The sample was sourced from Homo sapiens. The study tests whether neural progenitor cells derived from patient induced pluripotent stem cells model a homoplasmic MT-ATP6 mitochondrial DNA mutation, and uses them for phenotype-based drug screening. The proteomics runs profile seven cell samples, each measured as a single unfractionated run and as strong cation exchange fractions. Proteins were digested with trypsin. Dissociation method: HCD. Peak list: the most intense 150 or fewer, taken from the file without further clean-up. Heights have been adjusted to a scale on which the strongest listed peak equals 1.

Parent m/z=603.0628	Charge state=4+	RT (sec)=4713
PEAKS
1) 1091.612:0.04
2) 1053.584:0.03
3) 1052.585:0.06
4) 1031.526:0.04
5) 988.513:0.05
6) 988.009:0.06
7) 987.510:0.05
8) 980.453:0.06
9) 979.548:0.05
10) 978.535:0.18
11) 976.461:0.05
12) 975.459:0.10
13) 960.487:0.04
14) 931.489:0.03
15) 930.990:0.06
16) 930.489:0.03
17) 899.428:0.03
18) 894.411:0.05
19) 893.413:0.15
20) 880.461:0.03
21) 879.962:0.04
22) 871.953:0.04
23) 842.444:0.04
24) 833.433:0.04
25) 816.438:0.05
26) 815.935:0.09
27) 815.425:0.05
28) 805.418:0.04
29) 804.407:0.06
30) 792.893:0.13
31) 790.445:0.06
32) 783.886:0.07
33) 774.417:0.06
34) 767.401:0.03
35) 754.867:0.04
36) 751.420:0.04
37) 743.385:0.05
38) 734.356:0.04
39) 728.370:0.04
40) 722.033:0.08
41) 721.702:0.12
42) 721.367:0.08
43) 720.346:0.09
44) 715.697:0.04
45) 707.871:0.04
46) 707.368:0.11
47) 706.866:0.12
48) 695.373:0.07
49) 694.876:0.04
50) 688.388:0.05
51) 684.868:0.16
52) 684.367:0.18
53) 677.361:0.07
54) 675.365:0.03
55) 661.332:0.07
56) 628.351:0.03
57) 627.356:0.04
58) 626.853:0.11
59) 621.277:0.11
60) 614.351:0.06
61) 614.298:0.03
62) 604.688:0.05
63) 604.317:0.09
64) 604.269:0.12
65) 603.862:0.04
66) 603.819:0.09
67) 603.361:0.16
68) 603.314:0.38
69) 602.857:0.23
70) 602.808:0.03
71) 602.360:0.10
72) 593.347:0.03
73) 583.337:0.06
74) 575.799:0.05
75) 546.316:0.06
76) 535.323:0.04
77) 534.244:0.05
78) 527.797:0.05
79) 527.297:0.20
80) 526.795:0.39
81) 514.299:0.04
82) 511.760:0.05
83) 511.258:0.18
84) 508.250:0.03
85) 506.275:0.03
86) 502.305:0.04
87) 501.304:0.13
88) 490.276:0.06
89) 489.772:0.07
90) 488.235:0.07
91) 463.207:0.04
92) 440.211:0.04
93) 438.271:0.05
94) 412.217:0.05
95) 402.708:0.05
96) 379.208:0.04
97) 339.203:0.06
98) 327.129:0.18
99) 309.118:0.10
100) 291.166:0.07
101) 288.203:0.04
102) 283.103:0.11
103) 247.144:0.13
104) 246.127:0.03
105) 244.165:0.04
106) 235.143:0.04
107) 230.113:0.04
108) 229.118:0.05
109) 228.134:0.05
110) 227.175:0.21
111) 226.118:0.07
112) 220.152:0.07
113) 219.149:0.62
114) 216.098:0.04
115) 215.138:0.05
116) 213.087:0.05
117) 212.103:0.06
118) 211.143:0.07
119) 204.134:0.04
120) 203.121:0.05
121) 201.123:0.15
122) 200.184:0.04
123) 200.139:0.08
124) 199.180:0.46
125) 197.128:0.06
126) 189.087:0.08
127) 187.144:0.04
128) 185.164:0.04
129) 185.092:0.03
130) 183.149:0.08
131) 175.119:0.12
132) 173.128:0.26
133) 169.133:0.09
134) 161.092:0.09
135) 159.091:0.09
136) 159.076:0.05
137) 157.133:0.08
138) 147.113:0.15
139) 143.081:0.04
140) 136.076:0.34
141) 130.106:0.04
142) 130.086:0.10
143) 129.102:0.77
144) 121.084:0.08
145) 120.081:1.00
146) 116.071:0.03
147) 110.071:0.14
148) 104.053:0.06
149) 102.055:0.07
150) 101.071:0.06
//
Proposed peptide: FVTSNTQELGKDKWLC(+57.02)PLSGK with an M+1 precursor (0.90)
Formula: C107H170N28O33S; Explained intensity: 33%; Bonds covered: 14 of 20; Protein: Serrate RNA effector molecule homolog (SRRT, Q9BXP5); Protein positions: 700-720; Species: Homo sapiens; Observed mass: 2408.222 Da (M+1 peak); Order taken from the database: F1-V2, T3-S4, G10-K13, P17-L18
Ions assigned:
- y(1), 147.113
- y(2), 204.134
- y(3), 291.166
- y(5), 501.304
- y(6), 661.332
- y(7), 774.417
- y(8), 960.487
- y(12)++, 694.876
- y(13)++, 751.420
- y(14)++, 815.935
- y(15)++, 879.962
- y(16)++, 930.489
- y(17)++, 987.510
- y(19)+++, 721.367
- b(2), 247.144
- y(1)-H2O, 129.102
- y(1)-NH3, 130.086
- a(2), 219.149
- precursor++++, 602.808
- immonium Q, 101.071
- immonium E, 102.055
- immonium F, 120.081
- immonium W, 159.091
- immonium F iso1, 121.084
- y(1)-H2O iso1, 130.106
- a(2) iso1, 220.152
- y(5) iso1, 502.305
- y(12)++ iso1, 695.373
- y(19)+++ iso1, 721.702
- y(19)+++ iso2, 722.033
- y(14)++ iso1, 816.438
- y(15)++ iso1, 880.461
- y(16)++ iso1, 930.990
- y(16)++ iso2, 931.489
- y(17)++ iso1, 988.009
- y(17)++ iso2, 988.513